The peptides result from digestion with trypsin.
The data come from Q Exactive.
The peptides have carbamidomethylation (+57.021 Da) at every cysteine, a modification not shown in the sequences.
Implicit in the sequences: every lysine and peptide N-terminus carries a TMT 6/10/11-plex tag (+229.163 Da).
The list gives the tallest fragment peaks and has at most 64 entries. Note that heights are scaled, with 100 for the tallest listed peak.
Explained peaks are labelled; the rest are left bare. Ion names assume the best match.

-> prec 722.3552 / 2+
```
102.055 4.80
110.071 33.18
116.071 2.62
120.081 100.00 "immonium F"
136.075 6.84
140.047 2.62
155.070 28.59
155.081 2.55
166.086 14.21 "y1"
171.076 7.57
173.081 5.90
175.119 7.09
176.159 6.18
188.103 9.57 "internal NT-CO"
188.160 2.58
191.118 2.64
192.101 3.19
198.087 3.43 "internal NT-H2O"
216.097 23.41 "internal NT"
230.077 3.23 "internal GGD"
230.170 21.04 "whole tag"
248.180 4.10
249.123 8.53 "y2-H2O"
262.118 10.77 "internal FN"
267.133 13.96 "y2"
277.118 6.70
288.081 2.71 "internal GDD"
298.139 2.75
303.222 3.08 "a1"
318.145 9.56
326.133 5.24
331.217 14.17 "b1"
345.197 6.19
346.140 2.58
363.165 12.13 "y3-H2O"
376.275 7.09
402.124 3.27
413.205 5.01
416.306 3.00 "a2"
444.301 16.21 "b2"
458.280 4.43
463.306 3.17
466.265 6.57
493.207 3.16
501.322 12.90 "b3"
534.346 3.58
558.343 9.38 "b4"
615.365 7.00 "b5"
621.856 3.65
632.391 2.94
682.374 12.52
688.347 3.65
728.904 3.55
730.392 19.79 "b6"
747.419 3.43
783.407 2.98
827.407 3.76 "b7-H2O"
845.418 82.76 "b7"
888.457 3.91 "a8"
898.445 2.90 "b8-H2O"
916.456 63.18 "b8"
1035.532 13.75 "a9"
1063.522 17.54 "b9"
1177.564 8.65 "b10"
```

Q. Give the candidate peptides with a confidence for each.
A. TIGGGDDAFNTF [99%]

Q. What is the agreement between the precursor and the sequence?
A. From the calculated m/z, 722.3513, an error of +5.4 ppm follows.